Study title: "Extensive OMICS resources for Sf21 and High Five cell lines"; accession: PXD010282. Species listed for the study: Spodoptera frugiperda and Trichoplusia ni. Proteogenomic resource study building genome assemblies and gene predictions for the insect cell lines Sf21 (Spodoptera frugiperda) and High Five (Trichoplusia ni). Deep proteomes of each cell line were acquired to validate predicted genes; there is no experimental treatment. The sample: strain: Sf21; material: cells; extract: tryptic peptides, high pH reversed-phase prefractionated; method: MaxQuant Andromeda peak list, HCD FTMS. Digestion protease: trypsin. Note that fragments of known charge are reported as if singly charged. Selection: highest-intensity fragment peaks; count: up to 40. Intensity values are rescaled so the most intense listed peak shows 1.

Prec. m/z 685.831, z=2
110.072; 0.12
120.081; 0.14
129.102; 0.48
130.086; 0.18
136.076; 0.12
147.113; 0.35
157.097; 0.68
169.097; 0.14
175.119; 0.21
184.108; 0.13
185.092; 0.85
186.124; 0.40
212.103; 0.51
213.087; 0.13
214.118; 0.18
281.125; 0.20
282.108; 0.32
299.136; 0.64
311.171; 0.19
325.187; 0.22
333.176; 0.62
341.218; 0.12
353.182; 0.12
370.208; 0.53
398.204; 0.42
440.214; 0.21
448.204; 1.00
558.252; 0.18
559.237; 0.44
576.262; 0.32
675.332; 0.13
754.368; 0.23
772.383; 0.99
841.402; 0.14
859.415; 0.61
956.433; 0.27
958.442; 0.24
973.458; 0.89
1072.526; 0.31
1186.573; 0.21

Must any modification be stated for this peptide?
Yes - deamidation on N10.

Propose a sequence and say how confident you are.
SPNVNSPVQN[+0.9840]GEK
Confidence: 0.99

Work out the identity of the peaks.
129.102 [y1-H2O], 130.086 [y1-NH3], 147.113 [y1], 157.097 [a2], 184.108 [int. PN-CO], 185.092 [b2], 186.124 [int. NV-CO], 212.103 [int. PN], 214.118 [int. NV], 281.125 [b3-H2O], 282.108 [b3-NH3], 299.136 [b3], 311.171 [int. PNV], 325.187 [int. PVQ], 333.176 [y3], 370.208 [a4], 398.204 [b4], 440.214 [int. PVQN[+0.9840]], 448.204 [y4], 558.252 [y5-H2O], 559.237 [y5-NH3], 576.262 [y5], 675.332 [y6], 754.368 [y7-H2O], 772.383 [y7], 841.402 [y8-H2O], 859.415 [y8], 956.433 [y9-NH3], 973.458 [y9], 1072.526 [y10], 1186.573 [y11]

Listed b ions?
b2, b3 and b4.

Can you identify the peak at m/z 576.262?
m/z 576.262 = y5; the last 5 residues (QNGEK), charge 1+.

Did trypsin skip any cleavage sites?
The peptide contains none.